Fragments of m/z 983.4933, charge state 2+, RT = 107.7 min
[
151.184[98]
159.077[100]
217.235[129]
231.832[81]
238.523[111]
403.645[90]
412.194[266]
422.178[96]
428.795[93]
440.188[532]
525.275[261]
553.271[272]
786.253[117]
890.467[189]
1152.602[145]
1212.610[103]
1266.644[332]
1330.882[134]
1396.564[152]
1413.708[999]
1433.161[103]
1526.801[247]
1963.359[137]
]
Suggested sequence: STNHIFNYVNSISNSLR
Assignment confidence: high
Mods: none
Monoisotopic mass: 1964.9704 Da
Precursor mass error: +0.8 ppm
Matched intensity: 70%
Bonds covered: 5 of 16
Species: Sparus aurata
Neutral mass: 1964.972 Da
Assignments:
| m/z | ion |
|---|---|
| 890.467 | y_8 |
| 1152.602 | y_10 +YV |
| 1266.644 | y_11 +N |
| 1413.708 | y_12 +F |
| 1526.801 | y_13 +I |
| 440.188 | b_4 |
| 553.271 | b_5 +I |
| 422.178 | b_4-H2O |
| 412.194 | a_4 |
| 525.275 | a_5 |

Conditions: Source species: Sparus aurata. For digestion, trypsin was used. Instrument used: Q Exactive.